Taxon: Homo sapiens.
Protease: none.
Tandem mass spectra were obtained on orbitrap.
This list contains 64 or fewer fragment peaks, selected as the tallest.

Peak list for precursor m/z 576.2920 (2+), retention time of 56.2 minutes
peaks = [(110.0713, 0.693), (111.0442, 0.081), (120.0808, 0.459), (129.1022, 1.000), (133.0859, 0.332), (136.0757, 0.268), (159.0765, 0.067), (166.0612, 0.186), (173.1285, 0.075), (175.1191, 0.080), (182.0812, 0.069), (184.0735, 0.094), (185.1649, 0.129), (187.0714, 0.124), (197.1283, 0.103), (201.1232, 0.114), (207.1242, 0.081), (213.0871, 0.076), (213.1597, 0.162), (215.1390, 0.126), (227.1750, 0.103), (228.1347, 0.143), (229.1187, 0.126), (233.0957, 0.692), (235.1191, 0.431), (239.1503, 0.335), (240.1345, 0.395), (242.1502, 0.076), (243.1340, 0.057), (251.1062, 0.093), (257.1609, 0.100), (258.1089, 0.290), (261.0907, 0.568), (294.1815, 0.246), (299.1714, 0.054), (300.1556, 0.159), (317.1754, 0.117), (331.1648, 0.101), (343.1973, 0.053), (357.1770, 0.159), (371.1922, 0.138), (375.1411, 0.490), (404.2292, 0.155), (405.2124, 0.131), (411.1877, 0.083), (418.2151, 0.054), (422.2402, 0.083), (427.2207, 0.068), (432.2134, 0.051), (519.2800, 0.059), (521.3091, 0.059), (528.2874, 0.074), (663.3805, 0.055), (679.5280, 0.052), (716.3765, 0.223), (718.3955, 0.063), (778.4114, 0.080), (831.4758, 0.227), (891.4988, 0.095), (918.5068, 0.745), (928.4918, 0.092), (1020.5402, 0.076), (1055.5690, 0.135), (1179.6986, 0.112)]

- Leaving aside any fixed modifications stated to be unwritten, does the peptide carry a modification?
  No, none to report.

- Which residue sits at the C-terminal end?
  Phenylalanine (F).

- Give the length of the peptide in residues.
  It has 10 residues.

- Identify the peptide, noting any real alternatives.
  MELDAAVQKF
ID confidence: very strong, 99%

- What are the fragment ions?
  Imm-F = 120.0808, a_2 = 233.0957, internal AAV = 242.1502, internal DAA = 258.1089, b_2 = 261.0907, y_2 = 294.1815, internal AVQ = 299.1714, internal LDA = 300.1556, internal DAAV = 357.1770, internal LDAA = 371.1922, y_3-H2O = 404.2292, y_3-NH3 = 405.2124, y_3 = 422.2402, y_4 = 521.3091, y_6 = 663.3805, y_7 = 778.4114, y_8 = 891.4988, y_9 = 1020.5402

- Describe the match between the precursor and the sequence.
  Calculated m/z 576.2919 implies an error of +0.2 ppm.

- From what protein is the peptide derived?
  Nesprin-1 (SYNE1, Q8NF91), residues 5477 to 5486.